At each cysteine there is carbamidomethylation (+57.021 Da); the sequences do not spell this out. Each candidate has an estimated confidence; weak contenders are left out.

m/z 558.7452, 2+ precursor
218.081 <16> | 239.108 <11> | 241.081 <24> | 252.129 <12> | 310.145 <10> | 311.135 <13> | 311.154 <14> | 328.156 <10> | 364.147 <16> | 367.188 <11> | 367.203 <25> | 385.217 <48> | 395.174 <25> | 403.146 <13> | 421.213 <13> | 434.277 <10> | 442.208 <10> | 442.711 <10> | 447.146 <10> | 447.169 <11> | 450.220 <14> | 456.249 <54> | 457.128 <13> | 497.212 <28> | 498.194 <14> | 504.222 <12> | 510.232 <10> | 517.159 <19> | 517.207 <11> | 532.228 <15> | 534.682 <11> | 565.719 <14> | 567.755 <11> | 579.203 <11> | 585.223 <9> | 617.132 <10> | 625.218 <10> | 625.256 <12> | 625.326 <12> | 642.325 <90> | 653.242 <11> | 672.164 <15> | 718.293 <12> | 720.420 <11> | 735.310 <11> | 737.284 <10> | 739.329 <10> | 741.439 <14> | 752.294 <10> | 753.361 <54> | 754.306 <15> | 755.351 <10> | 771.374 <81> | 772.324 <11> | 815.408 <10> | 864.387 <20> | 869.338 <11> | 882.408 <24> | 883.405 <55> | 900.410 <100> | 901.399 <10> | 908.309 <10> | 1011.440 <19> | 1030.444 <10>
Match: SEEEWAHTK
Reliability: 99%
Could also be: none
PTMs: none; Mass error: -11.2 ppm; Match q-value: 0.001; Neutral mass: 1115.476 Da; Peptide ends: one end was not made by the enzyme
Matched peaks:
385.22  y3
456.25  y4
642.33  y5
771.37  y6
900.41  y7
869.34  b7
367.20  y3-H2O
753.36  y6-H2O
882.41  y7-H2O
883.41  y7-NH3
442.21  y7-NH3^2
1011.44  y8-H2O
442.71  y7-NH3^2 13C

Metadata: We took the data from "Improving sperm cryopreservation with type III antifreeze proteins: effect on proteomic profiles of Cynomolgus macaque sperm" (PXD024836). Conditions of this sample: organism: Macaca fascicularis; material: sperm. Proteolysis was carried out with trypsin. The instrument was timsTOF Pro.